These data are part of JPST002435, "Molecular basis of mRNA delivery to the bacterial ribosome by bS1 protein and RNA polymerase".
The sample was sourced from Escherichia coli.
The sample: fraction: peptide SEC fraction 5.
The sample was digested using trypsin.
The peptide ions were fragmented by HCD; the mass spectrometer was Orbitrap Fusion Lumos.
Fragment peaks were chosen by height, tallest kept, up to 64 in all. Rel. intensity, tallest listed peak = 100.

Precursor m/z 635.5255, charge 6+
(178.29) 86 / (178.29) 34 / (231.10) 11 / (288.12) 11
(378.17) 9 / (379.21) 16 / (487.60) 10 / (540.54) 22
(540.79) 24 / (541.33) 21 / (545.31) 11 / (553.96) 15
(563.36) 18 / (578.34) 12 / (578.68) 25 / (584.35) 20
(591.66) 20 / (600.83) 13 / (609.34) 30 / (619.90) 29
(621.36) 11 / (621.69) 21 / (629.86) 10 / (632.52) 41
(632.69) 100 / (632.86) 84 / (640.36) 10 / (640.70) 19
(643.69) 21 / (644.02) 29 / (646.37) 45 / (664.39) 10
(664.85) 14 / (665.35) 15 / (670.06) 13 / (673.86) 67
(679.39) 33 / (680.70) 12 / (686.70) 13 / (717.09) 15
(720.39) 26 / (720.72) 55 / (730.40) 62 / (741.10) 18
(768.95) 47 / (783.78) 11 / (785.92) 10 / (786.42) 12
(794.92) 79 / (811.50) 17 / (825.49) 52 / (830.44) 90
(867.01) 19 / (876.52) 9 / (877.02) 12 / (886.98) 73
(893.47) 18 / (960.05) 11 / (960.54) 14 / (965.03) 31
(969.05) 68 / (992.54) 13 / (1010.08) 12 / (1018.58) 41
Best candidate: GLAHPLKPVVLLGSN[Ammonia-loss]GLTEGVLAEIEQALEHHELIK
Chance of being right: 35%
Observed mass: 3807.109 Da
Matched peaks:
(178.29) 86 ? / (178.29) 34 ? / (231.10) 11 internal TE / (288.12) 11 internal TEG
(378.17) 9 ? / (379.21) 16 b4 / (487.60) 10 ? / (540.54) 22 ?
(540.79) 24 ? / (541.33) 21 ? / (545.31) 11 y9(2+) / (553.96) 15 y14(3+)
(563.36) 18 b11(2+) / (578.34) 12 ? / (578.68) 25 ? / (584.35) 20 b18(3+)
(591.66) 20 y15(3+) / (600.83) 13 y10-17(2+) / (609.34) 30 y10(2+) / (619.90) 29 b12(2+)
(621.36) 11 ? / (621.69) 21 ? / (629.86) 10 ? / (632.52) 41 parent-18(6+)
(632.69) 100 parent-17(6+) / (632.86) 84 parent-17(6+) M+1 / (640.36) 10 ? / (640.70) 19 ?
(643.69) 21 y17(3+) / (644.02) 29 y17(3+) M+1 / (646.37) 45 b20(3+) / (664.39) 10 ?
(664.85) 14 y11-18(2+) / (665.35) 15 y11-18(2+) M+1 / (670.06) 13 ? / (673.86) 67 y11(2+)
(679.39) 33 b21(3+) / (680.70) 12 ? / (686.70) 13 y18(3+) / (717.09) 15 b22(3+)
(720.39) 26 y19(3+) / (720.72) 55 y19(3+) M+1 / (730.40) 62 y12(2+) / (741.10) 18 ?
(768.95) 47 b16(2+) / (783.78) 11 b24(3+) / (785.92) 10 y13-18(2+) / (786.42) 12 y13-18(2+) M+1
(794.92) 79 y13(2+) / (811.50) 17 ? / (825.49) 52 b17(2+) / (830.44) 90 y14(2+)
(867.01) 19 b18-18(2+) / (876.52) 9 ? / (877.02) 12 ? / (886.98) 73 y15(2+)
(893.47) 18 ? / (960.05) 11 b20-18(2+) / (960.54) 14 b20-17(2+) / (965.03) 31 y17(2+)
(969.05) 68 b20(2+) / (992.54) 13 ? / (1010.08) 12 b21-17(2+) / (1018.58) 41 ?